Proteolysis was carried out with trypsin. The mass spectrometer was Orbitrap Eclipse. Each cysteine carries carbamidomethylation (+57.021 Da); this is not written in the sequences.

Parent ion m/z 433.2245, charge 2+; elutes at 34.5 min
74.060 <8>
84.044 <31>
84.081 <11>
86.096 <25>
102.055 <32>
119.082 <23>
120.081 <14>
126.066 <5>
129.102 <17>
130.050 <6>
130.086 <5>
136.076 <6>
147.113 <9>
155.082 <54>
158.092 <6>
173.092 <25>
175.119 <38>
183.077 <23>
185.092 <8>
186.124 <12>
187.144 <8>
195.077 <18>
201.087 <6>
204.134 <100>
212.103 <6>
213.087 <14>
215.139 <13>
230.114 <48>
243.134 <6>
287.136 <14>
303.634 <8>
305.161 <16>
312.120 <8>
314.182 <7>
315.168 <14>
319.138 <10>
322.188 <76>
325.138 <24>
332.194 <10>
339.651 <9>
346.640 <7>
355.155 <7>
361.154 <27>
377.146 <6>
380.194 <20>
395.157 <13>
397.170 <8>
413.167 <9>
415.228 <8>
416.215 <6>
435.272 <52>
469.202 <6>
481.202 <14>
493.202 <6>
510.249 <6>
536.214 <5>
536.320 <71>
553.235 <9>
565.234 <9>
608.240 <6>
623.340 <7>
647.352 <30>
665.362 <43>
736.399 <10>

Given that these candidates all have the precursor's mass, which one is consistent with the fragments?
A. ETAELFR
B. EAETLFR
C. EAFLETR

The answer is B, EAETLFR. b and y ions matched to peaks: 4 for A, 7 for B and 4 for C.

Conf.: 99%
Fragment matches: 74.06 = immonium T | 84.04 = immonium E-H2O | 86.10 = immonium L/I | 102.06 = a1 | 120.08 = immonium F | 158.09 = y1-NH3 | 173.09 = a2 | 175.12 = y1 | 183.08 = b2-H2O | 187.14 = internal-TL-CO | 201.09 = b2 | 215.14 = internal-TL | 305.16 = y2-NH3 | 312.12 = b3-H2O | 322.19 = y2 | 413.17 = b4-H2O | 435.27 = y3 | 536.32 = y4 | 647.35 = y5-H2O | 665.36 = y5 | 736.40 = y6